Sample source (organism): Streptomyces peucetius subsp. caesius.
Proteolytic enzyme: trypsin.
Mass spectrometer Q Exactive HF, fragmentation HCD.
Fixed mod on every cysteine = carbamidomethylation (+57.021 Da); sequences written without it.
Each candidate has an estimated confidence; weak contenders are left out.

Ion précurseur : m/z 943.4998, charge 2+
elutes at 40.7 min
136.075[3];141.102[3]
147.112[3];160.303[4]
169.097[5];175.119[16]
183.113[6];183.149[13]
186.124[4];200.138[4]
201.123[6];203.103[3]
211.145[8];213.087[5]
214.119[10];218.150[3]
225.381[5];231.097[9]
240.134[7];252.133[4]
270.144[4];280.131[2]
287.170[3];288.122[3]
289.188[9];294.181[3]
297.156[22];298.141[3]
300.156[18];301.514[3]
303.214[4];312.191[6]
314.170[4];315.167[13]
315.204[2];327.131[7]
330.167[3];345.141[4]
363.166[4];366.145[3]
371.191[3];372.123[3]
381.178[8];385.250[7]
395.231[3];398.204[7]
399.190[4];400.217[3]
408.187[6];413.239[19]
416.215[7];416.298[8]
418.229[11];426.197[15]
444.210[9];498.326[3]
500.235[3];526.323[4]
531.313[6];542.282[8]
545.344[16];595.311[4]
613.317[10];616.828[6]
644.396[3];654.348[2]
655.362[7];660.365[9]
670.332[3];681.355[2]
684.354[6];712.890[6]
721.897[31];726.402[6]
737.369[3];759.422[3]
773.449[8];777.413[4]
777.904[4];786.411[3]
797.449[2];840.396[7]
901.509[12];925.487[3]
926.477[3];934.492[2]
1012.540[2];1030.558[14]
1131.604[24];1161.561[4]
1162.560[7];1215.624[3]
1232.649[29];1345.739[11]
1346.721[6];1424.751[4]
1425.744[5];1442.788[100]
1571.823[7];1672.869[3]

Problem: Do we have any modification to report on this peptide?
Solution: No reportable modification.

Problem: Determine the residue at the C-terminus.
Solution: Arginine, i.e. R.

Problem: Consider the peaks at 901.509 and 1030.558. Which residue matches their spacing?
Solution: A gap of 129.049 fits glutamate (E), residue mass 129.043.

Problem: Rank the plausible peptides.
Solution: GGVTEPLTTEQIDELKR
Confidence in the match: 0.99
Could also be: none found

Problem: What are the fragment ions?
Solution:
| m/z | ion |
|---|---|
| 175.12 | y(1) |
| 183.11 | int. VT-H2O |
| 183.15 | int. PL-CO |
| 186.12 | a(3) |
| 201.12 | int. VT |
| 203.10 | int. TT |
| 211.15 | int. PL |
| 213.09 | int. TE-H2O |
| 214.12 | b(3) |
| 231.10 | int. TE |
| 287.17 | a(4) |
| 294.18 | int. PLT-H2O |
| 297.16 | b(4)-H2O |
| 303.21 | y(2) |
| 312.19 | int. PLT |
| 315.17 | b(4) |
| 330.17 | int. VTE |
| 371.19 | int. EQI |
| 413.24 | int. PLTT |
| 416.22 | a(5) |
| 416.30 | y(3) |
| 426.20 | b(5)-H2O |
| 444.21 | b(5) |
| 542.28 | int. PLTTE |
| 545.34 | y(4) |
| 616.83 | y(10)++ |
| 654.35 | b(7) |
| 660.37 | y(5) |
| 712.89 | y(12)-H2O++ |
| 721.90 | y(12)++ |
| 773.45 | y(6) |
| 777.41 | y(13)-H2O++ |
| 777.90 | y(13)-NH3++ |
| 786.41 | y(13)++ |
| 901.51 | y(7) |
| 934.49 | p-H2O++ |
| 1012.54 | y(8)-H2O |
| 1030.56 | y(8) |
| 1131.60 | y(9) |
| 1215.62 | y(10)-NH3 |
| 1232.65 | y(10) |
| 1345.74 | y(11) |
| 1425.74 | y(12)-NH3 |
| 1442.79 | y(12) |
| 1571.82 | y(13) |
| 1672.87 | y(14) |

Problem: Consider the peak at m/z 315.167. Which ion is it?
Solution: What appears at m/z 315.167 is b(4), namely the first 4 residues (GGVT), charge 1+.

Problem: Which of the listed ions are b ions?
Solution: b3, b4, b5 and b7.

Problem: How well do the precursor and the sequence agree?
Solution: The error is +3.1 ppm relative to the theoretical m/z of 943.4969.